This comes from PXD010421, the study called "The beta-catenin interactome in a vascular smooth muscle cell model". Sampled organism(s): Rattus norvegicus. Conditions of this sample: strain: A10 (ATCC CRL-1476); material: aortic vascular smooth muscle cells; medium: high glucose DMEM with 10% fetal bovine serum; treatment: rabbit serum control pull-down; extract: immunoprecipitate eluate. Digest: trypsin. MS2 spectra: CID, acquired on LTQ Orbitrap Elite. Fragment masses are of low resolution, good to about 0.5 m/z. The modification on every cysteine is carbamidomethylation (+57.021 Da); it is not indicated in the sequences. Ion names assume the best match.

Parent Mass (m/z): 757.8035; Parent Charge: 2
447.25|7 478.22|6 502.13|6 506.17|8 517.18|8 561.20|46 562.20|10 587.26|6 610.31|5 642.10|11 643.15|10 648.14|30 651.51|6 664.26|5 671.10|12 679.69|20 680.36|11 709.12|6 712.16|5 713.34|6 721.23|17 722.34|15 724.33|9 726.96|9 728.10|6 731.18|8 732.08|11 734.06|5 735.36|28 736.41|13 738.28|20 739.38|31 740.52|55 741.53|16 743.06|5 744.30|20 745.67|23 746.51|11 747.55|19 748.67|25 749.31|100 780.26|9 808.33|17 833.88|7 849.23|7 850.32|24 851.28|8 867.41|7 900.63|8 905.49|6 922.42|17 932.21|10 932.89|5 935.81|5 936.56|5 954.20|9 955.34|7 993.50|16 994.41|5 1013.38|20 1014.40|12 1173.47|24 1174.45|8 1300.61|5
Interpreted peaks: 561.20 = y(4); 648.14 = y(5); 735.36 = y(6); 850.32 = y(7); 1013.38 = y(8); 1173.47 = y(9); 587.26 = y(9)²⁺; 679.69 = y(11)²⁺; 502.13 = b(5); 780.26 = b(7); 867.41 = b(8); 447.25 = y(3)-NH3; 849.23 = b(8)-H2O; 748.67 = precursor-H2O²⁺; 562.20 = y(4) 13C; 736.41 = y(6) 13C; 851.28 = y(7) 13C; 1014.40 = y(8) 13C; 1174.45 = y(9) 13C
Ranked matches:
1. GVGQCYDSSPCER (prob. 0.99)
Explained intensity: 34% | Backbone bonds with an ion: 7 of 12 | Residues the ladder does not order: G1-V2, G3-Q4, P10-R13